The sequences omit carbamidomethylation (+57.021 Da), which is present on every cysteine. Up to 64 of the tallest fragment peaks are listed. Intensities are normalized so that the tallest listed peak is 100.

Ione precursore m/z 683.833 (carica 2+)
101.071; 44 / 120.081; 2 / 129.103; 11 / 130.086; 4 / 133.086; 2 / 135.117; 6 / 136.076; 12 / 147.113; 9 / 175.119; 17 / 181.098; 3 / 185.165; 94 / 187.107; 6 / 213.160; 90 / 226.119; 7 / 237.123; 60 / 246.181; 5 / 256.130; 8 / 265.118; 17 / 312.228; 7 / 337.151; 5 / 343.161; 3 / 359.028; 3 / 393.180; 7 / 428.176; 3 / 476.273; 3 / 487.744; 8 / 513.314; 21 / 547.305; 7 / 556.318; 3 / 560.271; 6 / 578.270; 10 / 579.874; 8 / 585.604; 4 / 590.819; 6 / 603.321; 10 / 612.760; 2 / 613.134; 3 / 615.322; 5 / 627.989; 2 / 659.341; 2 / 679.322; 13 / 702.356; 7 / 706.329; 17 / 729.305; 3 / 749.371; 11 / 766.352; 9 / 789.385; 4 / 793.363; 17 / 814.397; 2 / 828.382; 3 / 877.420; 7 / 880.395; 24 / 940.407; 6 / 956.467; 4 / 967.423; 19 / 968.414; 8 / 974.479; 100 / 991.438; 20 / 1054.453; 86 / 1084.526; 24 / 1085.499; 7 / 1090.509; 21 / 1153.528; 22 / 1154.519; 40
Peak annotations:
974.479,b11
185.165,a2
213.160,b2
1154.519,y12
1090.509,y12-CH4SO
175.119,y1
679.322,y7
766.352,y8
968.414,y10
312.228,b3
702.356,y8-CH4SO
615.322,y7-CH4SO
789.385,y9-CH4SO
956.467,b11-H2O
Likeliest peptide: VIVSS(fo)SSGASAAM(ox)R (confidence 0.40); or VIVSSS(fo)SGASAAM(ox)R (confidence 0.40); or VIVS(fo)SSSGASAAM(ox)R (confidence 0.10)
The fragments leave the site open.
Taxon: Trypanosoma brucei

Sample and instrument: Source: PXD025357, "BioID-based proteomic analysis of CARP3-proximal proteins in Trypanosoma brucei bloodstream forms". Biological source: Trypanosoma brucei. Experimental condition: material: cells; time: bloodstream form. Peptides were produced with trypsin as the protease. MS/MS acquired on Q Exactive. Fragments with a clear isotope pattern were recalculated as singly charged ions.